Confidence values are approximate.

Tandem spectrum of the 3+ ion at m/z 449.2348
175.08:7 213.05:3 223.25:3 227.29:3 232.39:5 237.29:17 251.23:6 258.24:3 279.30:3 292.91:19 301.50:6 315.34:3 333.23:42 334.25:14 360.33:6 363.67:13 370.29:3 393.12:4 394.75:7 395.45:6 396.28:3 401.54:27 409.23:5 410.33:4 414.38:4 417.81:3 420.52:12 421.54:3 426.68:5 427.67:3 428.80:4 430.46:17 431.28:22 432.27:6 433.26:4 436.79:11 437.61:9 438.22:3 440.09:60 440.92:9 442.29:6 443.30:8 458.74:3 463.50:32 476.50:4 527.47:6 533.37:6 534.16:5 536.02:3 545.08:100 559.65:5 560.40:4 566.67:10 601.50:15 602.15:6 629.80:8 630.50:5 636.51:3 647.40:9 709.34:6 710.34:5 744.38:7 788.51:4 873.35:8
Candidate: SGIYHADELKGR, high, 99%
Elemental formula: C58H92N18O19 | Calculated monoisotopic mass: 1344.6786 Da | Explained intensity: 41% | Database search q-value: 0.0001 | Precursor neutral mass: 1344.683 Da | Order not fixed by the main ion series: K10-G11
Fragment ions: y1 (175.08), y4^2 (237.29), b3 (258.24), b6^2 (315.34), y3 (360.33), b7-H2O^2 or y9^3 (363.67), y7^2 (394.75), y10^3 (401.54), y11^3 (420.52), y8^2 (463.50), y9^2 (545.08), y10^2 (601.50), y11^2 (629.80), b7 (744.38), y7 (788.51), b8 (873.35)

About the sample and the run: The study's record names Bathymodiolus thermophilus and Bathymodiolus azoricus. The sample: material: gill tissue. The proteins underwent trypsin digestion. Fragments were measured at unit resolution, so match them within 0.5 m/z.